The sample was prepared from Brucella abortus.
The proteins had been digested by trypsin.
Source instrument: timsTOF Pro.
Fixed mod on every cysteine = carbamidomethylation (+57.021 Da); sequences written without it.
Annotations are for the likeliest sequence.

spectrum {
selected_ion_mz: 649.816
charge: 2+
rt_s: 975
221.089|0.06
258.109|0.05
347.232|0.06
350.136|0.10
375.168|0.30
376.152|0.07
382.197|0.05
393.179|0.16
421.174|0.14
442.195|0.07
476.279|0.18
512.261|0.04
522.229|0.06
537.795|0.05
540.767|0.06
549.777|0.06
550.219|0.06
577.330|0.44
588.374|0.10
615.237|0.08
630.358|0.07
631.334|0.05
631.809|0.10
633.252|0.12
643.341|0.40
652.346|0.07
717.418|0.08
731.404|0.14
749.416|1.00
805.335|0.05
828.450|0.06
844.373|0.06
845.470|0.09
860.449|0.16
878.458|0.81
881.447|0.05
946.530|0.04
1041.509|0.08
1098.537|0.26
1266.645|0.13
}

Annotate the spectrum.
258.11 is b3, 350.14 is int GYE, 393.18 is a4, 421.17 is b4, 476.28 is y4, 512.26 is y9-H2O++, 540.77 is y10-H2O++, 549.78 is y10++, 550.22 is b5, 577.33 is y5, 630.36 is y6-H2O, 631.33 is y6-NH3, 633.25 is b6-H2O, 731.40 is y7-H2O, 749.42 is y7, 805.34 is b8-H2O, 860.45 is y8-H2O, 878.46 is y8, 1041.51 is y9, 1098.54 is y10

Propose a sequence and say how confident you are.
EAGYETATTTVR
Est. probability: 0.99

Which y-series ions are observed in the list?
y4, y5, y7, y8, y9 and y10.

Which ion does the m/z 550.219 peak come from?
The peak at m/z 550.219 is b5: the first 5 residues (EAGYE), charge 1+.

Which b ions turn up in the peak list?
b3, b4 and b5.

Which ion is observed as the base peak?
The signal at m/z 749.416 corresponds to y7, namely the last 7 residues (TATTTVR), charge 1+.